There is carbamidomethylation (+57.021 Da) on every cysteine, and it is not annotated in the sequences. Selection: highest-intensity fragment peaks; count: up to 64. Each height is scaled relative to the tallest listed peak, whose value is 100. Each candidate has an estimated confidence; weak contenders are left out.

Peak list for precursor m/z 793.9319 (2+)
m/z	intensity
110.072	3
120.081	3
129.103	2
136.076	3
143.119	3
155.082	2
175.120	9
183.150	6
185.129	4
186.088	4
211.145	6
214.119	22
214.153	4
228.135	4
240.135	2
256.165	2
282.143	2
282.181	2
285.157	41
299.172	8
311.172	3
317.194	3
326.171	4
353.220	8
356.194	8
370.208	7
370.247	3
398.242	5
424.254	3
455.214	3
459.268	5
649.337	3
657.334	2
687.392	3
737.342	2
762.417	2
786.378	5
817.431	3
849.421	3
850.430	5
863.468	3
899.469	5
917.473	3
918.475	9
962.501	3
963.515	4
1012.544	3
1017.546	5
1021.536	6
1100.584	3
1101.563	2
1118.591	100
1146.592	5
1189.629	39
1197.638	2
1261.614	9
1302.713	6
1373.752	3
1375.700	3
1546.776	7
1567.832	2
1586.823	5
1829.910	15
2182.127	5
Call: VNAIAPGTTLTEMLR
Certainty: secure
PTMs: none
Calculated monoisotopic mass: 1585.8498 Da
Precursor mass error: -0.3 ppm
Bond coverage: 9 of 14
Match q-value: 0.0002
Protein's organism: Streptomyces rimosus
Peak identities: {"y1": 175.120, "y5": 649.337, "y6": 762.417, "y7": 863.468, "y9": 1021.536, "y10": 1118.591, "y11": 1189.629, "y12": 1302.713, "y13": 1373.752, "b2": 214.119, "b3": 285.157, "b4": 398.242, "y10-H2O": 1100.584, "y10-NH3": 1101.563, "a4": 370.247, "internal PG": 155.082, "internal AI": 185.129, "internal NA": 186.088, "internal AIA": 256.165, "internal IAP": 282.181, "internal NAI": 299.172, "internal AIAP": 353.220, "internal NAIA": 370.208}

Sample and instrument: Sampled organism(s): Streptomyces rimosus subsp. rimosus. Recorded for this sample: material: cells. Protease for the digest: trypsin. Acquisition instrument: Q Exactive HF. Processing: isotope clusters collapsed and converted to charge 1; other peaks left as measured.